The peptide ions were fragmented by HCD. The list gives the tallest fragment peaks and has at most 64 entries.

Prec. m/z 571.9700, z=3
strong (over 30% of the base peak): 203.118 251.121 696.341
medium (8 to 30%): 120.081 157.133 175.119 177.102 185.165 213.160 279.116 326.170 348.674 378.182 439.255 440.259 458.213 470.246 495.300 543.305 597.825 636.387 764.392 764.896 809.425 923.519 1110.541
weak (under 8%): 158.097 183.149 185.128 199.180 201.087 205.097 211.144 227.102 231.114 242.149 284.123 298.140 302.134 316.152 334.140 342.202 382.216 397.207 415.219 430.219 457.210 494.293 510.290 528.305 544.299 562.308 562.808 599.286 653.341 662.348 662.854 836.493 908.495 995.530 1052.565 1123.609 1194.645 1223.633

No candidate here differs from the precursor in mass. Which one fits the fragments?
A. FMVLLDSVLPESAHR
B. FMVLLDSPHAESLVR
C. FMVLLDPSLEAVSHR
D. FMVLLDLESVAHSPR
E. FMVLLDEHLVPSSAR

A (FMVLLDSVLPESAHR). The matched b and y ions number 12 for A, 7 for B, 6 for C, 6 for D and 6 for E.

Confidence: almost certain
Matched peaks: immonium F = 120.081, y_1 = 175.119, int(LP-CO) = 183.149, int(VL-CO) = 185.165, int(LP) = 211.144, int(VL) = 213.160, int(PE) = 227.102, int(MV) = 231.114, a_2 = 251.121, b_2 = 279.116, int(DSV-H2O) = 284.123, int(LDS-H2O) = 298.140, int(DSV) = 302.134, int(LDS) = 316.152, int(LLD) = 342.202, y_6²⁺ = 348.674, b_3 = 378.182, int(LDSV) = 415.219, int(VLPE) = 439.255, y_4 = 470.246, y_5 = 599.286, y_6 = 696.341, y_7 = 809.425, y_8 = 908.495, y_9 = 995.530, y_10 = 1110.541, y_11 = 1223.633